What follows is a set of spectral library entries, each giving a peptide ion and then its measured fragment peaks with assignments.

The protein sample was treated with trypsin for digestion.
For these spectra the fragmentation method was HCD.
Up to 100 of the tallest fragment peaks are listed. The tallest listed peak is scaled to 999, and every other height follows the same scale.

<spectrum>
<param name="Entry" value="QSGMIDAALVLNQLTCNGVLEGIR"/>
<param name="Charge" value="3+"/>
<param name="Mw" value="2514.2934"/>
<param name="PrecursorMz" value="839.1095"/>
<peakList>
<Peak mz="175.119" intensity="156" label="y1"/>
<Peak mz="185.166" intensity="32" label="internal LV-CO"/>
<Peak mz="187.072" intensity="41" label="internal DA"/>
<Peak mz="213.160" intensity="60" label="internal LV"/>
<Peak mz="215.141" intensity="35" label="internal LT"/>
<Peak mz="216.099" intensity="80" label="b2"/>
<Peak mz="226.083" intensity="58"/>
<Peak mz="226.119" intensity="49"/>
<Peak mz="228.135" intensity="106" label="internal LN"/>
<Peak mz="229.118" intensity="44" label="internal ID"/>
<Peak mz="242.151" intensity="48" label="internal QL"/>
<Peak mz="243.110" intensity="139" label="internal NQ"/>
<Peak mz="243.131" intensity="32"/>
<Peak mz="255.109" intensity="35" label="b3-H2O"/>
<Peak mz="258.109" intensity="62" label="internal DAA"/>
<Peak mz="273.119" intensity="60" label="b3"/>
<Peak mz="276.103" intensity="34" label="internal SGM"/>
<Peak mz="284.197" intensity="33" label="internal ALV"/>
<Peak mz="293.162" intensity="32"/>
<Peak mz="300.157" intensity="56" label="internal IDA"/>
<Peak mz="311.136" intensity="283"/>
<Peak mz="311.170" intensity="36"/>
<Peak mz="327.205" intensity="36" label="internal VLN"/>
<Peak mz="339.167" intensity="64"/>
<Peak mz="343.200" intensity="37" label="internal QLT"/>
<Peak mz="345.225" intensity="288" label="y3"/>
<Peak mz="356.195" intensity="163" label="internal LNQ"/>
<Peak mz="371.193" intensity="73" label="internal IDAA"/>
<Peak mz="386.155" intensity="57" label="b4-H2O"/>
<Peak mz="387.133" intensity="108" label="b4-NH3"/>
<Peak mz="387.676" intensity="73"/>
<Peak mz="404.160" intensity="59" label="b4"/>
<Peak mz="407.230" intensity="33"/>
<Peak mz="435.214" intensity="53"/>
<Peak mz="439.232" intensity="35"/>
<Peak mz="440.213" intensity="38"/>
<Peak mz="444.220" intensity="78"/>
<Peak mz="457.249" intensity="37"/>
<Peak mz="460.225" intensity="35"/>
<Peak mz="470.261" intensity="71"/>
<Peak mz="472.227" intensity="66"/>
<Peak mz="474.269" intensity="149" label="y4"/>
<Peak mz="493.753" intensity="99"/>
<Peak mz="500.216" intensity="58" label="b5-NH3"/>
<Peak mz="501.226" intensity="36"/>
<Peak mz="517.245" intensity="38" label="b5"/>
<Peak mz="521.260" intensity="38"/>
<Peak mz="552.311" intensity="35"/>
<Peak mz="570.322" intensity="54" label="y5-NH3"/>
<Peak mz="583.344" intensity="62"/>
<Peak mz="587.350" intensity="256" label="y5"/>
<Peak mz="614.258" intensity="57" label="b6-H2O"/>
<Peak mz="615.248" intensity="76" label="b6-NH3"/>
<Peak mz="642.851" intensity="40"/>
<Peak mz="646.288" intensity="60"/>
<Peak mz="662.346" intensity="35"/>
<Peak mz="685.302" intensity="48" label="b7-H2O"/>
<Peak mz="686.288" intensity="78" label="b7-NH3"/>
<Peak mz="686.420" intensity="48" label="y6"/>
<Peak mz="687.282" intensity="41"/>
<Peak mz="703.307" intensity="53" label="b7"/>
<Peak mz="728.372" intensity="34"/>
<Peak mz="743.444" intensity="243" label="y7"/>
<Peak mz="746.354" intensity="43" label="a8"/>
<Peak mz="756.333" intensity="129" label="b8-H2O"/>
<Peak mz="757.322" intensity="145" label="b8-NH3"/>
<Peak mz="759.367" intensity="59"/>
<Peak mz="774.347" intensity="237" label="b8"/>
<Peak mz="825.440" intensity="47"/>
<Peak mz="847.450" intensity="62"/>
<Peak mz="857.484" intensity="241" label="y8"/>
<Peak mz="859.459" intensity="59"/>
<Peak mz="869.424" intensity="145" label="b9-H2O"/>
<Peak mz="870.408" intensity="151" label="b9-NH3"/>
<Peak mz="887.427" intensity="205" label="b9"/>
<Peak mz="898.451" intensity="40"/>
<Peak mz="960.494" intensity="440" label="y9"/>
<Peak mz="968.489" intensity="80" label="b10-H2O"/>
<Peak mz="986.489" intensity="139" label="b10"/>
<Peak mz="1017.508" intensity="64"/>
<Peak mz="1018.557" intensity="43"/>
<Peak mz="1027.530" intensity="40"/>
<Peak mz="1044.522" intensity="79" label="y10-NH3"/>
<Peak mz="1045.510" intensity="34"/>
<Peak mz="1061.541" intensity="999" label="y10"/>
<Peak mz="1062.759" intensity="32"/>
<Peak mz="1064.543" intensity="67"/>
<Peak mz="1157.600" intensity="60" label="y11-NH3"/>
<Peak mz="1174.627" intensity="376" label="y11"/>
<Peak mz="1282.801" intensity="36"/>
<Peak mz="1285.665" intensity="70" label="y12-NH3"/>
<Peak mz="1302.689" intensity="103" label="y12"/>
<Peak mz="1399.707" intensity="96" label="y13-NH3"/>
<Peak mz="1400.693" intensity="55"/>
<Peak mz="1416.721" intensity="208" label="y13"/>
<Peak mz="1512.797" intensity="51" label="y14-NH3"/>
<Peak mz="1529.825" intensity="75" label="y14"/>
<Peak mz="1531.815" intensity="54"/>
<Peak mz="1629.892" intensity="48"/>
<Peak mz="2140.864" intensity="38"/>
</peakList>
</spectrum>
How sure: 99%